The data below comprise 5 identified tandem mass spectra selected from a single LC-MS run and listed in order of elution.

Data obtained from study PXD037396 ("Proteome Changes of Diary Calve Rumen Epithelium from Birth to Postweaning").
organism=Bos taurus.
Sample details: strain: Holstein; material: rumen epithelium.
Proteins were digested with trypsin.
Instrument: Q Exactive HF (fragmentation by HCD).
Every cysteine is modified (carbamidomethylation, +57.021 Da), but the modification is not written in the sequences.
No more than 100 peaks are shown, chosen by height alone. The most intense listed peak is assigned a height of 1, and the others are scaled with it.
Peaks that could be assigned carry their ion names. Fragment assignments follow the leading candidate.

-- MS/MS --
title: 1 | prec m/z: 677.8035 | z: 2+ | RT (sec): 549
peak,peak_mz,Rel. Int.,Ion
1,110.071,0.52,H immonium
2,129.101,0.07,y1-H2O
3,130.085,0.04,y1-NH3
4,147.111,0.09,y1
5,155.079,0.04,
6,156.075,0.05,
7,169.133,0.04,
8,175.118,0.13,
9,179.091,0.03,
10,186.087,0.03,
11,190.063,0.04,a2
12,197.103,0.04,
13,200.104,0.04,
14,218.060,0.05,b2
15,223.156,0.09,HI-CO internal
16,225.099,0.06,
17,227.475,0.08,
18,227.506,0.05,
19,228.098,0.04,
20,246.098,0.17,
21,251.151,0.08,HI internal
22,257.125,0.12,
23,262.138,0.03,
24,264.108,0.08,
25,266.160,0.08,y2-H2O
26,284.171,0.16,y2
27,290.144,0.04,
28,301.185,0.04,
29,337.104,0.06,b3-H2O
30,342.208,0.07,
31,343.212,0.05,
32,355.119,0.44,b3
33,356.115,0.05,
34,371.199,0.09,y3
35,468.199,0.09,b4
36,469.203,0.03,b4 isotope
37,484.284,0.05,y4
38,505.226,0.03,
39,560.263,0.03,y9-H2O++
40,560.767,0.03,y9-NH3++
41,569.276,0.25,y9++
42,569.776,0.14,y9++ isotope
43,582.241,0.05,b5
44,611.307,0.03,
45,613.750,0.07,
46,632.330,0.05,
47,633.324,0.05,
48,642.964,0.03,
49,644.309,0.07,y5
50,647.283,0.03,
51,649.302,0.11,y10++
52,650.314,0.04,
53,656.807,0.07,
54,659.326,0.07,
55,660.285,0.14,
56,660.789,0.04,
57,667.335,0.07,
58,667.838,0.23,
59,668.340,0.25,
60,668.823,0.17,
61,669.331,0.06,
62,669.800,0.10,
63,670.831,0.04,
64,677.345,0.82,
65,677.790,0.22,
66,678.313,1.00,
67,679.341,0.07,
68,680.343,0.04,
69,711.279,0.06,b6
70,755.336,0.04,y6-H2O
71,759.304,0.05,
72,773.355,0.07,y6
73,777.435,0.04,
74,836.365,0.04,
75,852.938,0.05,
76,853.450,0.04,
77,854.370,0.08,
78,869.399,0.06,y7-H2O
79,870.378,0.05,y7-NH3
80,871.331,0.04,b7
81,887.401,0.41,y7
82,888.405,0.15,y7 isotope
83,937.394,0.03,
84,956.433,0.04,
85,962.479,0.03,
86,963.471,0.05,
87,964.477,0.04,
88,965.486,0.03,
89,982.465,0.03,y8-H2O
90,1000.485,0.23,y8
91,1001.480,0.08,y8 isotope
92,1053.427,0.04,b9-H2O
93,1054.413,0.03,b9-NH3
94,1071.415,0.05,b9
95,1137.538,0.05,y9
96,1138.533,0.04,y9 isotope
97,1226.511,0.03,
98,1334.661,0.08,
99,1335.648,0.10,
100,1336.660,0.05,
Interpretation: GCHINECLSHK
Posterior probability: 99%
Not ruled out: none
From protein: Prolow-density lipoprotein receptor-related protein 1 (LRP1, E1BGJ0)
Position in protein: 2938-2948
Order taken from the database: none

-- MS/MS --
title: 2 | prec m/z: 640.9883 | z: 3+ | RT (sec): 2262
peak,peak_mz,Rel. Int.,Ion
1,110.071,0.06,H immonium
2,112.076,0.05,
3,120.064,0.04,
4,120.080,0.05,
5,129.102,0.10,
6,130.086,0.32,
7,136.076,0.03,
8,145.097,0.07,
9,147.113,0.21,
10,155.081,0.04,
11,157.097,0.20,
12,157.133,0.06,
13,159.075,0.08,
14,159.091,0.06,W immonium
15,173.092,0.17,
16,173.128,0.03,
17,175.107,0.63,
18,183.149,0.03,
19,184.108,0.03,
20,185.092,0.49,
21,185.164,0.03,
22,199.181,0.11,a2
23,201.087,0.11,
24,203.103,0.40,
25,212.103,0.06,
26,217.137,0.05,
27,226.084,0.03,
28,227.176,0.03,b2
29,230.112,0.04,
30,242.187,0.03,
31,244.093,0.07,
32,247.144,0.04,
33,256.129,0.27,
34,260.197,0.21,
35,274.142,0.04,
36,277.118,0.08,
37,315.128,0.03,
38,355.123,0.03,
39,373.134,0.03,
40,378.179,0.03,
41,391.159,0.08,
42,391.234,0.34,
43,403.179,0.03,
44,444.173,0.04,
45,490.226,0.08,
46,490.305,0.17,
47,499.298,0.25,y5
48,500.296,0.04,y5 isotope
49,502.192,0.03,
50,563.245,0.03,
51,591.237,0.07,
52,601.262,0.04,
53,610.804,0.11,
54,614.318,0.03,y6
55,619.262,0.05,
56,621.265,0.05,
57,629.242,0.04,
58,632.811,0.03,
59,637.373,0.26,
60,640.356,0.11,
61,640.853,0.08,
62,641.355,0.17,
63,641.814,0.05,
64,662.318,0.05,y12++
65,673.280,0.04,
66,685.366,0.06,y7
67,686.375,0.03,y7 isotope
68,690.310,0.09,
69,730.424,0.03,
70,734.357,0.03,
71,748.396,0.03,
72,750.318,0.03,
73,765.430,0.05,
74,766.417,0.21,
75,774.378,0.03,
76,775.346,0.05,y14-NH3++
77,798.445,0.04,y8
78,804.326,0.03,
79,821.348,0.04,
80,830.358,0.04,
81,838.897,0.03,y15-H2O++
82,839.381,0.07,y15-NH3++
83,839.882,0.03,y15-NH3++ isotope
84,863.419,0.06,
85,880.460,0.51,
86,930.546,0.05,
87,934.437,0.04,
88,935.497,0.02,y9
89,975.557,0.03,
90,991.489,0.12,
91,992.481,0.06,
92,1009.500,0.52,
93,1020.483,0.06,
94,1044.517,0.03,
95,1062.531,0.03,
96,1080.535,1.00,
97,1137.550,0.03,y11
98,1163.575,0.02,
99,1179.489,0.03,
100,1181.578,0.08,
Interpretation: ILQQDWSDHLADPAGVR
Posterior probability: 90%
Not ruled out: none
From protein: Envoplakin (EVPL, E1B9N6)
Position in protein: 249-265
Order taken from the database: Q3-D5, S7-D8, P13-R17
Probable second peptide in the scan: TTAENEFVMLK (2+), giving y1 147.113, b2 203.103, y2 260.197, y3 391.234, b4 403.179, y4 490.305, y5 637.373, y6 766.417, y7 880.460, y8 1009.500, y9 1080.535, y10 1181.578

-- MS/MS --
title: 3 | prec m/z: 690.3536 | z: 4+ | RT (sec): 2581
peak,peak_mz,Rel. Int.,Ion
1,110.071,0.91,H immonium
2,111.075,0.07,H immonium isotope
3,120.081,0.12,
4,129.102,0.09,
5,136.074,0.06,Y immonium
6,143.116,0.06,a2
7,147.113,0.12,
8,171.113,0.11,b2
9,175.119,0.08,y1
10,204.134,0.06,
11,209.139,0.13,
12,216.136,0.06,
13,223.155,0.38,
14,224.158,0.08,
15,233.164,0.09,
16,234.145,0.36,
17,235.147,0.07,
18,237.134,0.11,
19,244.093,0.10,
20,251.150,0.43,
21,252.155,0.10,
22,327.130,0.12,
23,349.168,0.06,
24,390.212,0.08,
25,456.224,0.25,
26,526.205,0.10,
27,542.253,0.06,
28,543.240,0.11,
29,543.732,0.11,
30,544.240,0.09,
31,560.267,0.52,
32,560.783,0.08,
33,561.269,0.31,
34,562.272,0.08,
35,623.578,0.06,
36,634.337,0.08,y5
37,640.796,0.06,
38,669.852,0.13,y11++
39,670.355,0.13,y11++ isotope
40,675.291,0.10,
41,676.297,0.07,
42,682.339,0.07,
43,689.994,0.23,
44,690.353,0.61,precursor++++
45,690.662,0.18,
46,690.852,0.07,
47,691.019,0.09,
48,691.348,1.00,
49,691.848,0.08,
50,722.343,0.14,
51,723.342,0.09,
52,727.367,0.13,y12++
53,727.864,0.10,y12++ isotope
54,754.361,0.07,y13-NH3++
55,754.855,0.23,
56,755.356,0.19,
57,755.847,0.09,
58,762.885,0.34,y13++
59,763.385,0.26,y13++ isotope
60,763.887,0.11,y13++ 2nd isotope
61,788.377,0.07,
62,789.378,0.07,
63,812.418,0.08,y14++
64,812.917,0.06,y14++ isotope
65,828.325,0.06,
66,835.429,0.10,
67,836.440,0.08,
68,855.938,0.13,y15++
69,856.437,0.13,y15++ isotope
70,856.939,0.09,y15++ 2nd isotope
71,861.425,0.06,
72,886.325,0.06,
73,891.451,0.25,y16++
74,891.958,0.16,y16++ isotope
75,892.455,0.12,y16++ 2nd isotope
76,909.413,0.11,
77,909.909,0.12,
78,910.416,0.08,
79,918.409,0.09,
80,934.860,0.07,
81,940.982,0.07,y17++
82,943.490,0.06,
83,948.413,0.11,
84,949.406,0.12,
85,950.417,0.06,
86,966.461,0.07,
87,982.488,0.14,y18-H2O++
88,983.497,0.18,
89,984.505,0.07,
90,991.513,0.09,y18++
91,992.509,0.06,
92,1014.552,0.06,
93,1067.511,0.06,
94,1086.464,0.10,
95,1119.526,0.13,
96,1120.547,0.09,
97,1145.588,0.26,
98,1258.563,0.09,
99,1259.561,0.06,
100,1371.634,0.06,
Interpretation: VALSENYTVASVADASLNYRPHPQR
Posterior probability: 90%
Not ruled out: none
From protein: E3 ubiquitin/ISG15 ligase TRIM25 (TRIM25, A6QLA8)
Position in protein: 471-495
Order taken from the database: V1-A2, L3-Y7, A15-R20, P21-Q24
Probable second peptide in the scan: HLNEIDLFHCIDPNDSK (3+), giving y1 147.113, y2 234.145, b2 251.150, y3 349.168, y5 560.267, y6 675.291, b6 722.343, y7 788.377, b7 835.429, y8 948.413

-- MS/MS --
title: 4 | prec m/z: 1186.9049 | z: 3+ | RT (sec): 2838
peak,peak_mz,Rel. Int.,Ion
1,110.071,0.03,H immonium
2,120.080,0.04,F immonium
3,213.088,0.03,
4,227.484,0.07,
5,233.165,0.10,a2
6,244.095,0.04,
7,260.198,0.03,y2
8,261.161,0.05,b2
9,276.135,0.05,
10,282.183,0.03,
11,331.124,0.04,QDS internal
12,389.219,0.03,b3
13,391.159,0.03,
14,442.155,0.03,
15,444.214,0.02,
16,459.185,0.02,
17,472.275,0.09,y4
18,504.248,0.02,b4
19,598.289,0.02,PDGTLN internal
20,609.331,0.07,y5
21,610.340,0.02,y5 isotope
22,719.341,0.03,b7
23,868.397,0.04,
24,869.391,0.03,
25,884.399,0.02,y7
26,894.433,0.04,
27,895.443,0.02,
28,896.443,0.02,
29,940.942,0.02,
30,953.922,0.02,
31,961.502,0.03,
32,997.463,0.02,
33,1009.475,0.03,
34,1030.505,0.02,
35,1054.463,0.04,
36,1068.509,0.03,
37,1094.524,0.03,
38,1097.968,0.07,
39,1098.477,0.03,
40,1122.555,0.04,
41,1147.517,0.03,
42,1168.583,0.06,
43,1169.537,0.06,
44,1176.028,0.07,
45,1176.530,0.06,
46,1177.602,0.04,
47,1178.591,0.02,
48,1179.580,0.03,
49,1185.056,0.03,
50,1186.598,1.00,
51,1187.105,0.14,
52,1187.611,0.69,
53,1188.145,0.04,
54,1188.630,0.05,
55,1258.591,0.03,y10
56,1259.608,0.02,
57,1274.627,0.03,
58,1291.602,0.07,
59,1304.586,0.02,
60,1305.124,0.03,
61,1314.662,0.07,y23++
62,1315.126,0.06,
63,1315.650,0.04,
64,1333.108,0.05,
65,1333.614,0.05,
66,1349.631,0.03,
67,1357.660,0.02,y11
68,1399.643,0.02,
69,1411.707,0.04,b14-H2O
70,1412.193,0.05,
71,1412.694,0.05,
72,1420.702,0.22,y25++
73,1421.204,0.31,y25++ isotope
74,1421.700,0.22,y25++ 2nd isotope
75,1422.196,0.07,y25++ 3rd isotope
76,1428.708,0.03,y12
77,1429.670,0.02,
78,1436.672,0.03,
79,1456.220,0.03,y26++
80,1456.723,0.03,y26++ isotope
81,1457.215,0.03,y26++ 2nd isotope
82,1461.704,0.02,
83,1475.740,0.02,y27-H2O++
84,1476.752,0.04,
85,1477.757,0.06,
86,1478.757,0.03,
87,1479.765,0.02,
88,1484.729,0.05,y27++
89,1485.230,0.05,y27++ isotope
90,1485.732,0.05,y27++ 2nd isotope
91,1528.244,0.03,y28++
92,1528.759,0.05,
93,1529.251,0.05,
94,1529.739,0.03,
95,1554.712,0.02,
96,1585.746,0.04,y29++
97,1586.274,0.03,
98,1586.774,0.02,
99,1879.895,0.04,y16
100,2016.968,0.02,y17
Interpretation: LFQDSGAPDGTLNIIHGQHEAVNFICDHPDIK
Posterior probability: 99%
Not ruled out: none
From protein: Methylmalonate-semialdehyde/malonate-semialdehyde dehydrogenase [acylating], mitochondrial (ALDH6A1, Q07536)
Position in protein: 226-257
Order taken from the database: L1-F2, P8-D9, G10-I15, G17-E20, N23-I25, C26-D27, P29-D30, I31-K32

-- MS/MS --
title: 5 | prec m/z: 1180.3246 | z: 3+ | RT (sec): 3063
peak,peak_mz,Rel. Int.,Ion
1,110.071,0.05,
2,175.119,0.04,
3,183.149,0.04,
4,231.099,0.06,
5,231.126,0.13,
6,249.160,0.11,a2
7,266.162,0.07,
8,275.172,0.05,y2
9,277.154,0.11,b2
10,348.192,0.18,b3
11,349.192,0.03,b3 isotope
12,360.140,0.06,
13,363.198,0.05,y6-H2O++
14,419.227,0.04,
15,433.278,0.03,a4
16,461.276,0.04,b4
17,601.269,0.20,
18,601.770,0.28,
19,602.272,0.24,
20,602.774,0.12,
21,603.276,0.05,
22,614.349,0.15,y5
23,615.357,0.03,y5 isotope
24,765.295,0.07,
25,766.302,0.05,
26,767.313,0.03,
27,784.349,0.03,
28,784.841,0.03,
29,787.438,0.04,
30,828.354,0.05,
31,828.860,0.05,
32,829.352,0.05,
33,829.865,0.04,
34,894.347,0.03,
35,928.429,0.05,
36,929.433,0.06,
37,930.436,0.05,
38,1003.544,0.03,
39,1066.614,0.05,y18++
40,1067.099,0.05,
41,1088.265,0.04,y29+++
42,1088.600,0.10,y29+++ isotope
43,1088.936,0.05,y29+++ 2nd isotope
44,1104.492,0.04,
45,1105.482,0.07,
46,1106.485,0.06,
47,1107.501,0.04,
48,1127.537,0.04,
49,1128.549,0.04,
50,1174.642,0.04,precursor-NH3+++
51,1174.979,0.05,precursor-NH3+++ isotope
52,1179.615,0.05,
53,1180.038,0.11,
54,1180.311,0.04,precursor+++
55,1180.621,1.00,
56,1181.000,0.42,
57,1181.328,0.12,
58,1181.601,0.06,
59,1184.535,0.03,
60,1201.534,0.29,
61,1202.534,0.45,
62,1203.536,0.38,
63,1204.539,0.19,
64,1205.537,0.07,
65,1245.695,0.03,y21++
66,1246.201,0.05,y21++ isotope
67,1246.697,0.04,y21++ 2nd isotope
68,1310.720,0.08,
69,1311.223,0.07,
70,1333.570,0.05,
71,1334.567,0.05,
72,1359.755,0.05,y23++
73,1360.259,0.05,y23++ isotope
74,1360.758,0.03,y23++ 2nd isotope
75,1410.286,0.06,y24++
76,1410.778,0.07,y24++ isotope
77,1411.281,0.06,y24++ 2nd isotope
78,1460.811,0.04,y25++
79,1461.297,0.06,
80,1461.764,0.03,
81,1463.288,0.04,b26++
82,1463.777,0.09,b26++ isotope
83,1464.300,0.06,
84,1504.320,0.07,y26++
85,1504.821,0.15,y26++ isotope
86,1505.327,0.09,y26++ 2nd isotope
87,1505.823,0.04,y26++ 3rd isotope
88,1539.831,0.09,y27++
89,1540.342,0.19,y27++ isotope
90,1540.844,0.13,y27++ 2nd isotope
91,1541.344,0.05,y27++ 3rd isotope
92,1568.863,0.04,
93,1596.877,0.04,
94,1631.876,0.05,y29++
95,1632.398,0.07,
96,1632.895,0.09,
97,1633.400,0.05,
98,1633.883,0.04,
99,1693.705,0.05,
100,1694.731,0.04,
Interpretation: YIAIASTTVETKEPEKEIRPALELLEPIEQK
Posterior probability: 90%
Not ruled out: none
From protein: Rab GDP dissociation inhibitor beta (GDI2, P50397)
Position in protein: 349-379
Order taken from the database: Y1-I2, V9-E10, T11-E13, P14-E26, P27-E29, Q30-K31